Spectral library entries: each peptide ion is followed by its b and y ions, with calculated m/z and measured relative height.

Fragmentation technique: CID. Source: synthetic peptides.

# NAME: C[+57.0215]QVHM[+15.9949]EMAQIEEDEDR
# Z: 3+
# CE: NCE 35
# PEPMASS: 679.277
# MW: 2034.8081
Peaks
210.098(1%) "y3++"
263.116(1%) "b4++"
289.096(1%) "b2+"
290.146(4%) "y2+"
332.133(1%) "y5++"
388.165(4%) "b3+"
396.654(2%) "y6++"
401.155(6%) "b6++"
419.188(5%) "y3+"
453.196(8%) "y7++"
466.675(11%) "b7++"
502.193(15%) "b8++"
517.225(7%) "y8++"
525.224(2%) "b4+"
534.215(14%) "y4+"
552.744(10%) "y9++"
566.223(100%) "b9++"
618.264(2%) "y10++"
622.765(82%) "b10++"
663.258(31%) "y5+"
687.286(4%) "b11++"
751.807(13%) "b12++"
756.303(3%) "y12++"
792.301(79%) "y6+"
801.302(5%) "b6+"
809.321(6%) "b13++"
873.842(6%) "b14++"
905.385(37%) "y7+"
931.356(3%) "b15++"
932.342(7%) "b7+"
938.396(1%) "y15++"
1003.379(13%) "b8+"
1033.443(9%) "y8+"
1104.480(4%) "y9+"
1131.438(10%) "b9+"
1235.521(1%) "y10+"
1244.522(2%) "b10+"
1364.563(1%) "y11+"
1373.565(1%) "b11+"

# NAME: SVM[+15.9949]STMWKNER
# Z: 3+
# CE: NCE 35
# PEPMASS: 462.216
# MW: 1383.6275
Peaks
152.584(1%) "y2++"
175.119(2%) "y1+"
187.108(9%) "b2+"
273.653(1%) "y4++"
304.162(1%) "y2+"
334.143(2%) "b3+"
366.693(1%) "y5++"
418.204(3%) "y3+"
421.175(1%) "b4+"
432.213(2%) "y6++"
482.737(2%) "y7++"
526.253(21%) "y8++"
541.244(1%) "b9++"
546.299(1%) "y4+"
599.771(100%) "y9++"
605.765(2%) "b10++"
649.305(3%) "y10++"
653.263(2%) "b6+"
732.379(1%) "y5+"
839.343(1%) "b7+"
863.419(1%) "y6+"
964.467(1%) "y7+"

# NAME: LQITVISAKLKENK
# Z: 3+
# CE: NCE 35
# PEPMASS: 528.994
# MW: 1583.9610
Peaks
147.113(1%) "y1+"
242.150(10%) "b2+"
261.156(1%) "y2+"
316.192(1%) "y5++"
355.234(2%) "b3+"
390.198(1%) "y3+"
415.758(1%) "y7++"
456.282(1%) "b4+"
459.274(1%) "y8++"
477.803(1%) "b9++"
515.816(1%) "y9++"
555.350(1%) "b5+"
565.351(3%) "y10++"
598.392(1%) "b11++"
615.874(14%) "y11++"
631.377(1%) "y5+"
668.434(1%) "b6+"
672.417(100%) "y12++"
719.935(1%) "b13++"
736.446(8%) "y13++"
755.466(1%) "b7+"
759.472(1%) "y6+"
826.503(1%) "b8+"
830.509(1%) "y7+"
917.541(1%) "y8+"
954.598(1%) "b9+"
1030.625(1%) "y9+"
1067.682(1%) "b10+"
1129.694(1%) "y10+"
1195.777(1%) "b11+"
1230.742(1%) "y11+"

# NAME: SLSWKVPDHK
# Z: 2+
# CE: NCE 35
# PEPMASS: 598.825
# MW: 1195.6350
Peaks
201.123(2%) "b2+"
284.172(39%) "y2+"
288.155(2%) "b3+"
298.164(2%) "y5++"
351.203(1%) "b6++"
362.211(1%) "y6++"
399.199(2%) "y3+"
455.251(3%) "y7++"
457.243(2%) "b8++"
474.235(3%) "b4+"
496.251(25%) "y4+"
498.767(19%) "y8++"
525.772(13%) "b9++"
555.309(2%) "y9++"
602.330(3%) "b5+"
701.398(41%) "b6+"
723.415(13%) "y6+"
798.451(1%) "b7+"
909.494(6%) "y7+"
913.478(100%) "b8+"
996.526(9%) "y8+"
1050.537(12%) "b9+"

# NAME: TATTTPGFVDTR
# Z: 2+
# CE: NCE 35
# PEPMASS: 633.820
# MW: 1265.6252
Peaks
274.140(2%) "b3+"
276.167(7%) "y2+"
375.187(1%) "b4+"
391.194(3%) "y3+"
396.206(2%) "y7++"
446.730(1%) "y8++"
476.235(17%) "b5+"
490.262(4%) "y4+"
497.254(1%) "y9++"
547.777(22%) "y10++"
573.288(1%) "b6+"
583.296(1%) "y11++"
694.352(2%) "y6+"
777.378(2%) "b8+"
791.405(100%) "y7+"
876.446(2%) "b9+"
892.452(13%) "y8+"
991.473(6%) "b10+"
993.500(9%) "y9+"
1092.521(1%) "b11+"
1094.548(6%) "y10+"

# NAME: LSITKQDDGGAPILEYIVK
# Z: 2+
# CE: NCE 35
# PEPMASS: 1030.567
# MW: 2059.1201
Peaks
314.207(1%) "b3+"
359.265(4%) "y3+"
415.255(7%) "b4+"
508.256(1%) "b10++"
522.329(16%) "y4+"
523.318(2%) "y9++"
543.350(5%) "b5+"
580.340(1%) "y11++"
592.301(1%) "b12++"
648.843(2%) "b13++"
651.371(10%) "y5+"
671.409(18%) "b6+"
695.367(1%) "y13++"
705.385(2%) "b14++"
759.396(1%) "y14++"
764.455(16%) "y6+"
769.907(4%) "b15++"
786.436(20%) "b7+"
823.443(12%) "y15++"
851.438(7%) "b16++"
873.967(34%) "y16++"
877.539(2%) "y7+"
901.463(70%) "b8+"
907.980(3%) "b17++"
930.509(17%) "y17++"
957.515(5%) "b18++"
958.484(5%) "b9+"
974.025(9%) "y18++"
974.592(62%) "y8+"
1015.505(5%) "b10+"
1045.629(10%) "y9+"
1086.543(34%) "b11+"
1102.651(10%) "y10+"
1159.672(100%) "y11+"
1183.595(2%) "b12+"
1274.699(32%) "y12+"
1296.679(10%) "b13+"
1389.726(39%) "y13+"
1409.763(8%) "b14+"
1517.785(30%) "y14+"
1538.806(11%) "b15+"
1645.880(6%) "y15+"
1701.869(5%) "b16+"
1746.927(2%) "y16+"
1814.953(6%) "b17+"
1860.011(1%) "y17+"
1914.022(1%) "b18+"

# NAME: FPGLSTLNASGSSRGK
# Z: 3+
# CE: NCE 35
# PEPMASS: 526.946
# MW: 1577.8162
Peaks
204.134(1%) "y2+"
224.137(1%) "y4++"
245.128(10%) "b2+"
296.164(3%) "y6++"
302.150(4%) "b3+"
339.680(9%) "y7++"
360.235(1%) "y3+"
375.199(5%) "y8++"
415.234(9%) "b4+"
432.220(6%) "y9++"
447.267(4%) "y4+"
488.762(4%) "y10++"
502.266(3%) "b5+"
534.299(5%) "y5+"
539.286(6%) "y11++"
582.802(39%) "y12++"
591.321(22%) "y6+"
603.314(3%) "b6+"
639.344(13%) "y13++"
667.855(100%) "y14++"
678.353(16%) "y7+"
688.352(2%) "b14++"
716.381(57%) "y15++"
716.398(57%) "b7+"
716.863(57%) "b15++"
749.390(5%) "y8+"
830.441(7%) "b8+"
863.433(3%) "y9+"
901.478(4%) "b9+"
976.517(1%) "y10+"
988.510(1%) "b10+"
1045.531(1%) "b11+"
1077.565(1%) "y11+"
1132.563(1%) "b12+"
1164.597(1%) "y12+"

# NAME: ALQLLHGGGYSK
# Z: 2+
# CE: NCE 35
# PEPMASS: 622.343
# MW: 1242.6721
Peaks
185.128(3%) "b2+"
234.145(5%) "y2+"
284.640(1%) "y6++"
313.187(26%) "b3+"
353.169(3%) "y7++"
367.221(1%) "b7++"
395.732(1%) "b8++"
397.208(2%) "y3+"
409.711(7%) "y8++"
424.243(1%) "b9++"
426.271(24%) "b4+"
454.230(4%) "y4+"
466.253(2%) "y9++"
505.775(1%) "b10++"
511.251(14%) "y5+"
530.283(25%) "y10++"
539.355(14%) "b5+"
549.291(1%) "b11++"
568.273(60%) "y6+"
586.825(13%) "y11++"
676.414(25%) "b6+"
705.331(100%) "y7+"
733.436(6%) "b7+"
790.457(3%) "b8+"
818.416(53%) "y8+"
847.478(4%) "b9+"
931.500(39%) "y9+"
1010.542(12%) "b10+"
1059.558(9%) "y10+"
1097.574(8%) "b11+"
1172.642(1%) "y11+"

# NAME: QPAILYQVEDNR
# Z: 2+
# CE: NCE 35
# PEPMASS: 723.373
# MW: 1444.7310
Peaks
380.683(1%) "y6++"
404.189(14%) "y3+"
410.240(2%) "b4+"
518.757(1%) "y8++"
523.324(4%) "b5+"
533.231(35%) "y4+"
575.299(4%) "y9++"
610.817(3%) "y10++"
659.344(2%) "y11++"
686.387(3%) "b6+"
760.358(47%) "y6+"
814.446(2%) "b7+"
913.514(2%) "b8+"
923.422(100%) "y7+"
1036.506(59%) "y8+"
1042.557(3%) "b9+"
1149.590(4%) "y9+"
1157.584(4%) "b10+"
1220.627(26%) "y10+"
1271.627(1%) "b11+"
1317.680(1%) "y11+"